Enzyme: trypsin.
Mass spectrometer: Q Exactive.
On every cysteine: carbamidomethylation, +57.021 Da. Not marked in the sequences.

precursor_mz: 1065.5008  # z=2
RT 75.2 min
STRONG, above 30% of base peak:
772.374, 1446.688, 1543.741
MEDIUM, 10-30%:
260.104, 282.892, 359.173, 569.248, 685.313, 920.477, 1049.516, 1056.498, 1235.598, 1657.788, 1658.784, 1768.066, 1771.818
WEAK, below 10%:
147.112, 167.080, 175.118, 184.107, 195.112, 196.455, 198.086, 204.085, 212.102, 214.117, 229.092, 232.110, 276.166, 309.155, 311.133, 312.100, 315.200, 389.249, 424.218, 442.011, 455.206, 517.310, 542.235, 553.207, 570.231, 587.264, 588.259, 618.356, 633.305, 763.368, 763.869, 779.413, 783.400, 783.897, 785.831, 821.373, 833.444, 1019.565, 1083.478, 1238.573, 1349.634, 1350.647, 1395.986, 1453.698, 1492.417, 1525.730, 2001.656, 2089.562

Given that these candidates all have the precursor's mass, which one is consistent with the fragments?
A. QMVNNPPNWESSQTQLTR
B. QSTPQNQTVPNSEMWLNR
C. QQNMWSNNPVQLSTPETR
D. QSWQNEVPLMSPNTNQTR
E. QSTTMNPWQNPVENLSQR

Answer: A (QMVNNPPNWESSQTQLTR). Series b and y, matched ions: 18 for A, 1 for B, 2 for C, 2 for D and 1 for E.

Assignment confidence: 99%
Peaks accounted for: 175.118 y_1, 184.107 internal NP-CO, 195.112 internal PP, 212.102 internal NP, 214.117 internal VN, 229.092 internal NN, 232.110 a_2, 260.104 b_2, 276.166 y_2, 309.155 internal NPP, 359.173 b_3, 389.249 y_3, 455.206 b_4-H2O, 517.310 y_4, 569.248 b_5-H2O, 570.231 b_5-NH3, 587.264 b_5, 618.356 y_5, 763.368 y_13-H2O++, 763.869 y_13-NH3++, 772.374 y_13++, 833.444 y_7, 920.477 y_8, 1049.516 y_9, 1056.498 precursor-H2O++, 1235.598 y_10, 1349.634 y_11, 1350.647 y_11 13C, 1446.688 y_12, 1525.730 y_13-H2O, 1543.741 y_13, 1657.788 y_14, 1658.784 y_14 13C, 1771.818 y_15